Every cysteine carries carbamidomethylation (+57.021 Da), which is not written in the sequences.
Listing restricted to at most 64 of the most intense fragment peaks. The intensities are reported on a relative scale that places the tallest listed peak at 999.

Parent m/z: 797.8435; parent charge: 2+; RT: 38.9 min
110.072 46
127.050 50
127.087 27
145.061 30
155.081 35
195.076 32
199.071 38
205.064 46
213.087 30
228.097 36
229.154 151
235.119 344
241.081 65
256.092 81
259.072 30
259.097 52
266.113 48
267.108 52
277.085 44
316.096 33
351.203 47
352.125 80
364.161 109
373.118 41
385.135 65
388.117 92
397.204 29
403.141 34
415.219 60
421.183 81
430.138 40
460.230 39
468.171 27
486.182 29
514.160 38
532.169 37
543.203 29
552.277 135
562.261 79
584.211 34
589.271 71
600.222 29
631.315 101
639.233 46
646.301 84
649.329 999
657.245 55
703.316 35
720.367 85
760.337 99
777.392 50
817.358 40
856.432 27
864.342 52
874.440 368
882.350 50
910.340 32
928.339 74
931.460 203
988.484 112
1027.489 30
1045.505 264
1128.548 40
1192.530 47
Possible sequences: {"GSEEM[Oxidation]GGGPGAPHEGPL": "near certain"}
Modified residues: oxidation on M5 | Error: -0.3 ppm | Intensity explained: 77% | Backbone bonds with an ion: 12 of 16 | Species: Homo sapiens | Order not fixed by the main ion series: G1-S2, E14-G15, P16-L17
Peak identities:
| m/z | ion |
|---|---|
| 649.329 | y6 |
| 874.440 | y9 |
| 235.119 | internal-PH |
| 1045.505 | y12 |
| 931.460 | y10 |
| 229.154 | y2 |
| 552.277 | y5 |
| 988.484 | y11 |
| 364.161 | internal-PHE |
| 631.315 | y6-H2O |
| 720.367 | y7 |
| 421.183 | internal-PHEG |
| 256.092 | b3-H2O |
| 928.339 | b11-H2O |
| 589.271 | internal-PGAPHE |
| 385.135 | b4-H2O |
| 415.219 | y4 |
| 657.245 | b8-CH4SO |
| 267.108 | internal-HE |
| 777.392 | y8 |
| 127.050 | b2-H2O |
| 1192.530 | y13 |
| 110.072 | imm. H |
| 205.064 | internal-M[Oxidation]G |
| 277.085 | internal-EM[Oxidation] |
| 1128.548 | y13-CH4SO |
| 460.230 | internal-PGAPH |
| 532.169 | b5-H2O |
| 155.081 | internal-GP |
| 403.141 | b4 |
| 259.072 | internal-EM[Oxidation]-H2O |
| 145.061 | b2 |
| 1027.489 | y12-H2O |
| 486.182 | b5-CH4SO |
| 600.222 | b7-CH4SO |
| 397.204 | y4-H2O |
| 543.203 | b6-CH4SO |
| 127.087 | internal-GP-CO |
| 856.432 | y9-H2O |

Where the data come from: The sample comes from Homo sapiens. These are HCD spectra.